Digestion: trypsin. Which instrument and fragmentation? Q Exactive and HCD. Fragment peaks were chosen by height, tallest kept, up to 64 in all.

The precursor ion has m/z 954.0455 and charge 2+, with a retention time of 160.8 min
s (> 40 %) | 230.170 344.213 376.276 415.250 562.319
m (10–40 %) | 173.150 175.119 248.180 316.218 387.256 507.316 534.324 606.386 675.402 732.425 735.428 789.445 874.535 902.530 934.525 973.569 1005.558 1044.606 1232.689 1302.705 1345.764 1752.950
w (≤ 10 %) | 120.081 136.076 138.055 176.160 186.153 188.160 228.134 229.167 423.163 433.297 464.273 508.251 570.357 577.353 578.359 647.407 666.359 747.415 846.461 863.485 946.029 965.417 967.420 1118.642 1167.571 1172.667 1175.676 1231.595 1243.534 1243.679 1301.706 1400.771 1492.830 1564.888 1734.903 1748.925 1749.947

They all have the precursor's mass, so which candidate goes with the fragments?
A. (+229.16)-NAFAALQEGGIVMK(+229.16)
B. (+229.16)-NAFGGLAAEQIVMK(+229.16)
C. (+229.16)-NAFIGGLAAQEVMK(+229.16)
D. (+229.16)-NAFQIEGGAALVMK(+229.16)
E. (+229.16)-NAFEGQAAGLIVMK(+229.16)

It is C, (+229.16)-NAFIGGLAAQEVMK(+229.16). Counting the matched b and y ions gives 10 for A, 12 for B, 24 for C, 10 for D and 10 for E.

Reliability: 99%
Explained peaks: 120.081 (imm F) | 228.134 (int IGG) | 230.170 (intact tag) | 316.218 (a1) | 344.213 (b1) | 376.276 (y1) | 387.256 (a2) | 415.250 (b2) | 507.316 (y2) | 534.324 (a3) | 562.319 (b3) | 606.386 (y3) | 647.407 (a4) | 675.402 (b4) | 732.425 (b5) | 735.428 (y4) | 789.445 (b6) | 846.461 (y5-NH3) | 863.485 (y5) | 874.535 (a7) | 902.530 (b7) | 934.525 (y6) | 973.569 (b8) | 1005.558 (y7) | 1044.606 (b9) | 1118.642 (y8) | 1172.667 (b10) | 1175.676 (y9) | 1232.689 (y10) | 1301.706 (b11) | 1302.705 (b11 isotope) | 1345.764 (y11) | 1400.771 (b12) | 1492.830 (y12)